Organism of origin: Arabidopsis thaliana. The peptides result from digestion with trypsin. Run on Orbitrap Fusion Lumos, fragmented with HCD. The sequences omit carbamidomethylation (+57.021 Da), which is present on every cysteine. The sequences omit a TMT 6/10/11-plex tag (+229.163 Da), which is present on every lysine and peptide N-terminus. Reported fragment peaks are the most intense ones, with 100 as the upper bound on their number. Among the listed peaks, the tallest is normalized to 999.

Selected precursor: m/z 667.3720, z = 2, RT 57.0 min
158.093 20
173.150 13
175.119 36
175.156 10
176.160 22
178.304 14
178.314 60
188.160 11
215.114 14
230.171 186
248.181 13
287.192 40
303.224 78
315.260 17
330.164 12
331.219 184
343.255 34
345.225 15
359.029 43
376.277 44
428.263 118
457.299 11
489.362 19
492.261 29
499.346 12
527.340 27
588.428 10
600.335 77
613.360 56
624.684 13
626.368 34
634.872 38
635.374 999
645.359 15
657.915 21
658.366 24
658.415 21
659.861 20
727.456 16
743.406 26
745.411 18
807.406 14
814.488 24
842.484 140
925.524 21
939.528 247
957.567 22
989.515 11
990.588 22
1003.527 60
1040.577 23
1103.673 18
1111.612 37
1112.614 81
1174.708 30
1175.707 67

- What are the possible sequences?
  TPVSLDM(ox)LGR
Certainty: 99%

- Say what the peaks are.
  {"635.374": "parent-CH4SO++", "939.528": "y9-CH4SO", "230.171": "whole tag", "331.219": "b1", "842.484": "b6", "428.263": "y4-CH4SO", "303.224": "a1", "1003.527": "y9", "175.119": "y1", "492.261": "y4", "527.340": "b3", "743.406": "y7-CH4SO", "658.366": "parent-H2O++", "814.488": "a6", "925.524": "b7-CH4SO", "158.093": "y1-NH3", "727.456": "b5", "345.225": "y3", "215.114": "y2-NH3", "807.406": "y7", "499.346": "a3", "989.515": "b7"}

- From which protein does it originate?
  V-type proton ATPase subunit B2 (VHA-B2, Q9SZN1), residues 94 to 103 (shared; other genes: 7).